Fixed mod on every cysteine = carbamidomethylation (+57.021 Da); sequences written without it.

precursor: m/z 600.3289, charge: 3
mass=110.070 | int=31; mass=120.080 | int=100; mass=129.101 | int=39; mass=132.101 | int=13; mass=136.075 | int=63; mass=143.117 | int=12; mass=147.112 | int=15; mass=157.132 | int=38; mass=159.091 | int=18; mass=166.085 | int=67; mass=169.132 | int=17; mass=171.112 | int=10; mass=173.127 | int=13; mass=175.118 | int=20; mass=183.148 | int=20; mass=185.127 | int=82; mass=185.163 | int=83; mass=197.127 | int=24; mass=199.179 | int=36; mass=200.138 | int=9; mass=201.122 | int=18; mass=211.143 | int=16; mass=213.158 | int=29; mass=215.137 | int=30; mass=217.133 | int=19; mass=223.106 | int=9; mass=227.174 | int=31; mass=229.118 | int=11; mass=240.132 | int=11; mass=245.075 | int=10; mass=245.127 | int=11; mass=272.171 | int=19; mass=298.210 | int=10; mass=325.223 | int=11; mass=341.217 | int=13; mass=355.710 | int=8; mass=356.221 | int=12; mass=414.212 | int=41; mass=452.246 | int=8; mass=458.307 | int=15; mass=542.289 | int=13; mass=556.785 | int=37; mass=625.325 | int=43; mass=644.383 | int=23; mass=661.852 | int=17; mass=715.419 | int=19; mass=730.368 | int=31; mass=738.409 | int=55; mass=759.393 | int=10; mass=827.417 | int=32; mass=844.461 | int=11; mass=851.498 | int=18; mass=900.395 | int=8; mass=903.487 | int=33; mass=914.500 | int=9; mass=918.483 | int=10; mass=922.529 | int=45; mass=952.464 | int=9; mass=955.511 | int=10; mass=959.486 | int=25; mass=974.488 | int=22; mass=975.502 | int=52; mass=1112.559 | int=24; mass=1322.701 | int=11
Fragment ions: imm H (110.070) | imm Y (136.075) | y1+ (175.118) | a2+ (185.163) | b2+ (213.158) | y2+ (272.171) | y10++ (556.785) | y12++ (661.852) | y8+ (918.483) | y9+ (975.502) | y10+ (1112.559) | y12+ (1322.701)
Top hit: IVYTPIHGTGMMLIPR [fairly confident]
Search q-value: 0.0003

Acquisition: Recorded for this sample: organism: human gut metagenome; material: feces (ex vivo cultured gut microbiota). The protease here was trypsin. The mass spectrometer used was Orbitrap Exploris 480, with HCD as the fragmentation method.